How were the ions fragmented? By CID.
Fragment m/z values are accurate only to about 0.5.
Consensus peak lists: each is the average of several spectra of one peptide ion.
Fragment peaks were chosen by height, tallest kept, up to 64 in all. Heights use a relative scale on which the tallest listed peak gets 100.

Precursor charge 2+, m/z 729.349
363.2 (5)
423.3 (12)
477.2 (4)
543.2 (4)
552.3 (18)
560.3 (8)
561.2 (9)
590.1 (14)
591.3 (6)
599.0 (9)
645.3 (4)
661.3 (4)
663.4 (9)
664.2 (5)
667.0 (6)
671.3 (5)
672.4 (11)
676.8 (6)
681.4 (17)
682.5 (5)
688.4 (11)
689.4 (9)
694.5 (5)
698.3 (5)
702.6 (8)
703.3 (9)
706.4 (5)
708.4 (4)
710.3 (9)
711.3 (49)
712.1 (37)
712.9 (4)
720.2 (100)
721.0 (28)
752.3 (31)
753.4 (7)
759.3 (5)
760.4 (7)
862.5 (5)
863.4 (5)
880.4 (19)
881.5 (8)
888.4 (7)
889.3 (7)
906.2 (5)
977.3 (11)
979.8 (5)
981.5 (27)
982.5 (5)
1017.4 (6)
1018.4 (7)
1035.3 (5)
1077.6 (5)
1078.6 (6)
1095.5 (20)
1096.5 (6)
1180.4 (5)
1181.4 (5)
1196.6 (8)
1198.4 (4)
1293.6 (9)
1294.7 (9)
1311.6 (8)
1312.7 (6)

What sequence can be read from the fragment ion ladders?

The precursor has m/z 729.349 and charge 2+, which gives a neutral mass of 1456.683 Da.

Beginning at water plus a proton (19.018), read the y ions from the C-terminus:
y? 423.3: +404.3 = a stretch of undetermined residues
y? 552.3: +129.0 = E
y? 681.4: +129.1 = E
y? 752.3: +70.9 = A
y? 880.4: +128.1 = K/Q
y? 981.5: +101.1 = T
y? 1095.5: +114.0 = N
y? 1196.6: +101.1 = T
The last y ion falls 261.1 short of MH+, which corresponds to a gap consistent with F + N, or M(+15.99) + N

b series from the N-terminal end, starting value H+ (1.007):
b? 363.2: +362.2 = a stretch of undetermined residues
b? 477.2: +114.0 = N
b? 706.4: +229.2 = a gap consistent with D + N, or K/Q + T
b? 1035.3: +328.9 = a stretch of undetermined residues
b? 1198.4: +163.1 = Y
b? 1311.6: +113.2 = L/I
Last b ion to whole peptide (MH+, less water): 128.1 = K/Q

Combined: <261.1>TNT(K/Q)AEEYL(K/Q). These steps give only the mass of each gap. Each L may be isoleucine.

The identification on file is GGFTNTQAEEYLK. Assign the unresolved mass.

261.1 Da is GGF, whose residues add up to 261.111.
Whole peptide: calculated 1456.683 Da, measured 1456.683.

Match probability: 99%
Ion assignments: 363.2 [b4]; 423.3 [y3]; 477.2 [b5]; 552.3 [y4]; 560.3 [b6-H2O]; 561.2 [b6-NH3]; 599.0 [y10++]; 663.4 [y5-H2O or y11-H2O++]; 672.4 [y11++]; 681.4 [y5]; 682.5 [y5 isotope]; 688.4 [b7-H2O]; 706.4 [b7]; 720.2 [precursor-H2O++]; 752.3 [y6]; 753.4 [y6 isotope]; 759.3 [b8-H2O]; 760.4 [b8-NH3]; 862.5 [y7-H2O]; 863.4 [y7-NH3]; 880.4 [y7]; 881.5 [y7 isotope]; 888.4 [b9-H2O]; 889.3 [b9-NH3]; 981.5 [y8]; 982.5 [y8 isotope]; 1017.4 [b10-H2O]; 1018.4 [b10-NH3]; 1035.3 [b10]; 1077.6 [y9-H2O]; 1078.6 [y9-NH3]; 1095.5 [y9]; 1096.5 [y9 isotope]; 1180.4 [b11-H2O]; 1196.6 [y10]; 1198.4 [b11]; 1293.6 [b12-H2O]; 1294.7 [b12-H2O isotope]; 1311.6 [b12]; 1312.7 [b12 isotope]